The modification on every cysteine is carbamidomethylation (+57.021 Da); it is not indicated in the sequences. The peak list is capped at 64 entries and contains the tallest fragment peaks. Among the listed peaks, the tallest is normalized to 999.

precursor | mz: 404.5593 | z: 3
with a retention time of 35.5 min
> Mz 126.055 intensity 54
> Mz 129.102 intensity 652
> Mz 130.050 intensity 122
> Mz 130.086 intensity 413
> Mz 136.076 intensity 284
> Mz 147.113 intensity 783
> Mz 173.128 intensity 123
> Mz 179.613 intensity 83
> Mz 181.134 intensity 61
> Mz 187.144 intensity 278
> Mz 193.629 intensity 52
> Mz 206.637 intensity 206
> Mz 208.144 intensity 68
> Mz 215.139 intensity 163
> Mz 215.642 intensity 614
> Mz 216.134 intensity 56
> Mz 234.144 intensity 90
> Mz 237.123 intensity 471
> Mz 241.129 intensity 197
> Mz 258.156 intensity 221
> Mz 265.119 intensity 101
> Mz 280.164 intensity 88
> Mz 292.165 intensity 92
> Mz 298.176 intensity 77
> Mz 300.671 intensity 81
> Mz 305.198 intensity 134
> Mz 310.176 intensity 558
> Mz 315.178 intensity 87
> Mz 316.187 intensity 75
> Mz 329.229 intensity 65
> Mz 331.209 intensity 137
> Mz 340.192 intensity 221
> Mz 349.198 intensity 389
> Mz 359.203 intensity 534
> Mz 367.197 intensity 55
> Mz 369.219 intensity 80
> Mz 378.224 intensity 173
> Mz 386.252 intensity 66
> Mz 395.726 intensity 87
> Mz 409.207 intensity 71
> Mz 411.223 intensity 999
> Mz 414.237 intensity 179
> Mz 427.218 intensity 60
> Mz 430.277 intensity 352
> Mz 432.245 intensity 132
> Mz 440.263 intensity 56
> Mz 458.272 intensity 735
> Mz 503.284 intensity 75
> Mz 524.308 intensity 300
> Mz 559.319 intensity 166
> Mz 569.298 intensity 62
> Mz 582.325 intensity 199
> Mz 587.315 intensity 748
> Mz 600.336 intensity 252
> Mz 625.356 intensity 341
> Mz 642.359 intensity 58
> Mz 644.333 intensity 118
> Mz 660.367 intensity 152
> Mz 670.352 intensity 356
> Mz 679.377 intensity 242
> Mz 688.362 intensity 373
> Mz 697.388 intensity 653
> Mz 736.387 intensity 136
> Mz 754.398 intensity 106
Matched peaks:
m/z 129.102: y1-H2O
m/z 130.086: y1-NH3
m/z 136.076: imm. Y
m/z 147.113: y1
m/z 187.144: int. TI-CO
m/z 215.139: int. TI
m/z 237.123: int. TY-CO
m/z 241.129: b2-NH3
m/z 258.156: b2
m/z 265.119: int. TY
m/z 292.165: y2-H2O
m/z 298.176: int. TIT-H2O
m/z 310.176: y2
m/z 316.187: int. TIT
m/z 331.209: a3
m/z 359.203: b3
m/z 411.223: y3
m/z 430.277: a4
m/z 440.263: b4-H2O
m/z 458.272: b4
m/z 524.308: y4
m/z 559.319: a5
m/z 569.298: b5-H2O
m/z 587.315: b5
m/z 625.356: y5
m/z 660.367: a6
m/z 670.352: b6-H2O
m/z 688.362: b6
m/z 736.387: y6-H2O
m/z 754.398: y6
Peptide candidates:
1) TRTVETITYK [99%]
Formula: C53H90N14O18 | Calculated mass: 1210.6558 Da | Intensity explained: 66% | Bond coverage: 8 of 9 | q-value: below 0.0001 | Protein: Protein 4.1 homolog isoform X1 (LOC113494423, A0A7E5VJS5) | Position in protein: 2953-2962 | Organism: Trichoplusia ni | Precursor neutral mass: 1210.656 Da | Order not fixed by the main ion series: T1-R2

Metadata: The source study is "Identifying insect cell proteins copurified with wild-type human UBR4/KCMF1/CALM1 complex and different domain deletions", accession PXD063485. The sample comes from Trichoplusia ni. Complexes overexpressed in High Five cells, purified by HisTrap and size-exclusion chromatography; in-solution urea denaturation, DTT/IAA, digestion with trypsin, LysC or AspN (semi-specific N-terminal search); Orbitrap Exploris 480. Recorded for this sample: strain: High Five cells; material: purified recombinant human UBR4/KCMF1/CALM1 complex with copurified insect proteins; extract: HisTrap affinity and size-exclusion purification. The digesting enzyme was trypsin. The instrument was Orbitrap Exploris 480, and the fragmentation method was HCD.